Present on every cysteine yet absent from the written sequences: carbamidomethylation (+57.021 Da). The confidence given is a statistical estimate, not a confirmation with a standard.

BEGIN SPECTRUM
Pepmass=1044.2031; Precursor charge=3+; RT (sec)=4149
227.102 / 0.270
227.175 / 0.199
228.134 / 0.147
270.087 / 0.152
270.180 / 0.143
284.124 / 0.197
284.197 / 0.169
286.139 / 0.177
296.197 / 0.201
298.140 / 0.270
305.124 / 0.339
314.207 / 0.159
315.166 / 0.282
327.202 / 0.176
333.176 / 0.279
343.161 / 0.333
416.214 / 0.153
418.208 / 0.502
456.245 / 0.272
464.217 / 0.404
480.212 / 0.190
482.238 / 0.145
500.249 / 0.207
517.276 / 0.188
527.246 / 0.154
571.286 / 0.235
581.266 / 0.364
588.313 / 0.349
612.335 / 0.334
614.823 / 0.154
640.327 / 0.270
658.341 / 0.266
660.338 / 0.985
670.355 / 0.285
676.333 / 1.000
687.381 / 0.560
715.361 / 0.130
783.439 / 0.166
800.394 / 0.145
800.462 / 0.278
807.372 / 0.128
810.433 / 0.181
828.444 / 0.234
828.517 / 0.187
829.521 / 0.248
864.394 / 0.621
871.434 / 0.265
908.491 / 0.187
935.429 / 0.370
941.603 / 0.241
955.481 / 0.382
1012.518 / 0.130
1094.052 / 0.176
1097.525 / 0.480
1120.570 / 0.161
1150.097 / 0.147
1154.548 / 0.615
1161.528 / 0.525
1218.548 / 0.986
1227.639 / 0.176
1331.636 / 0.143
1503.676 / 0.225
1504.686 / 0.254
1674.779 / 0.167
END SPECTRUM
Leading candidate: W[Trp->Kynurenin]NLVAVITDGTAVLGLGDIGPEAGM[Oxidation]PVMEGK (prob. 50%); or W[Trp->Kynurenin]NLVAVITDGTAVLGLGDIGPEAGMPVM[Oxidation]EGK (prob. 35%)
Same sequence; the site is what is uncertain.
Source protein: Malic protein NAD-binding protein (Cthe_0344, A3DCA3)
Species: Acetivibrio thermocellus
Identified fragments (best match): 227.102 = internal-PE; 228.134 = internal-NL; 270.180 = internal-VAV; 284.124 = internal-GPE; 284.197 = internal-LVA; 286.139 = internal-LGD; 296.197 = internal-VIT-H2O; 298.140 = internal-PEA; 305.124 = b2; 314.207 = internal-VIT; 315.166 = y3-H2O; 327.202 = internal-NLV; 333.176 = y3; 343.161 = internal-GLGD; 418.208 = b3; 464.217 = y4; 500.249 = b4-NH3; 517.276 = b4; 571.286 = b5-NH3; 581.266 = y11 2+; 588.313 = b5; 660.338 = y6; 670.355 = b6-NH3; 687.381 = b6; 783.439 = b7-NH3; 800.394 = y8-CH4SO; 800.462 = b7; 807.372 = y7; 864.394 = y8; 871.434 = y9-CH4SO; 935.429 = y9; 1097.525 = y11-CH4SO; 1154.548 = y12-CH4SO; 1161.528 = y11; 1218.548 = y12; 1227.639 = b12-H2O; 1331.636 = y13; 1503.676 = y15; 1504.686 = y15 iso1

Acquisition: Conditions of this sample: organism: SEM1b microbial consortium (Ruminiclostridium thermocellum, Coprothermobacter proteolyticus, Methanothermobacter thermautotrophicus and others); material: cells from culture; medium: spruce cellulose medium; time: 18 h. enzyme=trypsin. These are HCD spectra acquired on Q Exactive.